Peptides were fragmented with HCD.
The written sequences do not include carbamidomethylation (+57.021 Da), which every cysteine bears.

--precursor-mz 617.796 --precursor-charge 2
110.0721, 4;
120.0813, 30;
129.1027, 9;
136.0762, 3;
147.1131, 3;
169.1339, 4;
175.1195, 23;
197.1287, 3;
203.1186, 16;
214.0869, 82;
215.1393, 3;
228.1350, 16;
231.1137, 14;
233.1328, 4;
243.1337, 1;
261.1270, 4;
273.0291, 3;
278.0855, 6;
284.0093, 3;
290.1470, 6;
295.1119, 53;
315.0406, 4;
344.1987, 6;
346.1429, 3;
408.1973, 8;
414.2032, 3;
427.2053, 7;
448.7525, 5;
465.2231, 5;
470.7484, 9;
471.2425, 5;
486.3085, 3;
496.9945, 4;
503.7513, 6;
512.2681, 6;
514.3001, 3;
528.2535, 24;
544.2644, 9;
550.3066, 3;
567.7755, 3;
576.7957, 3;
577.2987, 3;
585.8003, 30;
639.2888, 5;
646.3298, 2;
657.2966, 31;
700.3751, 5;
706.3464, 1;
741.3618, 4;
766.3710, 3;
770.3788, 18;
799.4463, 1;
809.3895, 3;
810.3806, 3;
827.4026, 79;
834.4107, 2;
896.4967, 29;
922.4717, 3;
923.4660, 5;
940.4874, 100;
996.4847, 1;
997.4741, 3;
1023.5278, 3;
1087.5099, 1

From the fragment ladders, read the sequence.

The 2+ precursor at m/z 617.796 corresponds to a neutral mass of 1233.577 Da.

y series, C-terminal residue first, counted from water plus a proton (19.018):
y1 175.1195: +156.1017 = R
y2 290.1470: +115.0275 = D
y3 427.2053: +137.0583 = H
y4 528.2535: +101.0482 = T
y5 657.2966: +129.0431 = E
y6 770.3788: +113.0822 = L/I
y7 827.4026: +57.0238 = G
y8 940.4874: +113.0848 = L/I
Subtracting the last y ion from MH+: 294.10 = possibly F + M(+15.99), or M + Y (order not shown)

b ladder from the N-terminus, baseline proton = 1.007:
b2 295.1119: +294.1046 = possibly F + M(+15.99), or M + Y (order not shown)
b3 408.1973: +113.0854 = L/I

These singly charged ions give only part of the sequence: [294.1046]LGLETHDR. Mass does not tell L from I, so L stands for either.

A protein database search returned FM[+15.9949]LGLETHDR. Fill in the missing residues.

- FM[+15.9949]: calculated 294.104, observed 294.1046
Its calculated mass is 1233.581 Da, and the precursor gives 1233.577.

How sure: very strong
Marked peaks: [(940.4874, "y8+"), (827.4026, "y7+"), (295.1119, "b2+"), (657.2966, "y5+"), (585.8003, "p-CH4SO++"), (120.0813, "immonium F"), (528.2535, "y4+"), (175.1195, "y1+"), (770.3788, "y6+"), (231.1137, "b2-CH4SO+"), (544.2644, "y9++"), (470.7484, "y8++"), (408.1973, "b3+"), (427.2053, "y3+"), (512.2681, "y9-CH4SO++"), (290.1470, "y2+"), (344.1987, "b3-CH4SO+"), (923.4660, "y8-NH3+"), (639.2888, "y5-H2O+"), (233.1328, "internal M[+15.9949]L-CO"), (261.1270, "internal M[+15.9949]L"), (110.0721, "immonium H"), (810.3806, "y7-NH3+"), (215.1393, "internal LE-CO"), (414.2032, "y7++"), (809.3895, "y7-H2O+"), (922.4717, "y8-H2O+"), (1023.5278, "y9-CH4SO+"), (514.3001, "b5-CH4SO+"), (996.4847, "b9-CH4SO+"), (243.1337, "internal LE")]